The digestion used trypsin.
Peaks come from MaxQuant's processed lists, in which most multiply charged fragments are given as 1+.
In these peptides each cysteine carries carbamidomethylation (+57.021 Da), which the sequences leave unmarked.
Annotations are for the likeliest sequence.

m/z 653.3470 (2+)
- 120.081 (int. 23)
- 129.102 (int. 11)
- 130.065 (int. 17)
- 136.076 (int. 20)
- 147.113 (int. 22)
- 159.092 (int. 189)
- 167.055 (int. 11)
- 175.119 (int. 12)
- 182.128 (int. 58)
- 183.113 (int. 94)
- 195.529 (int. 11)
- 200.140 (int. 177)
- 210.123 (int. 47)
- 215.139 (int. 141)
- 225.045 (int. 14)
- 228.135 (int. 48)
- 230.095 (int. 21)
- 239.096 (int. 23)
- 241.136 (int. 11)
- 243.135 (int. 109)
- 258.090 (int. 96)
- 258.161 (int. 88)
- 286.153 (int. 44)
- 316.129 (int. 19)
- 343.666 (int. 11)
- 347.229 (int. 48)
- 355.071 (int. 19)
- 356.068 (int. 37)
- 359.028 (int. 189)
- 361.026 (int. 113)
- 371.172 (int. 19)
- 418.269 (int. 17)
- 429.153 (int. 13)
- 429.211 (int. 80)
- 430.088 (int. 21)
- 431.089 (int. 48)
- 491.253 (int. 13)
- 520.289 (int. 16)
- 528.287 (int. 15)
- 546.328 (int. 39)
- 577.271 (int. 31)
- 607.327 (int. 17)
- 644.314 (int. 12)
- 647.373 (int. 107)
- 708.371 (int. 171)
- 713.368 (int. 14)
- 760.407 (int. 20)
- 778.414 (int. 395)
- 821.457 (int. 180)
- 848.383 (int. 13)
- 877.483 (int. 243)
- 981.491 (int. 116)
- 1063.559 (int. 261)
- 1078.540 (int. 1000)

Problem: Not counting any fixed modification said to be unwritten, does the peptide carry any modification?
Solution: None.

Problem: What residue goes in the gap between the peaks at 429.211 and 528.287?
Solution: Observed difference: 99.076. Matching residue: valine (V). Residue mass: 99.068.

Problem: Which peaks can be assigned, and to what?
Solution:
- 147.113: y(1) +K
- 347.229: y(3) +SL
- 418.269: y(4) +A
- 546.328: y(5) +Q
- 647.373: y(6) +T
- 778.414: y(7) +M
- 877.483: y(8) +V
- 1063.559: y(9) +W
- 243.135: b(2) +LE
- 429.211: b(3) +W
- 528.287: b(4) +V
- 129.102: y(1)-18
- 760.407: y(7)-18
- 215.139: a(2)
- 159.092: immonium W

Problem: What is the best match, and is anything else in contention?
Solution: LEWVMTQASLK, probability 99%

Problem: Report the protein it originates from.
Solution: Protein FAM50 homolog (LOC118263846, A0A2H1WS75, Spodoptera frugiperda), residues 193 to 203; the same sequence is also encoded elsewhere (other genes: 1).

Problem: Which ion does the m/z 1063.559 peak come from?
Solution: At m/z 1063.559: y(9), corresponding to the last 9 residues (WVMTQASLK), charge 1+.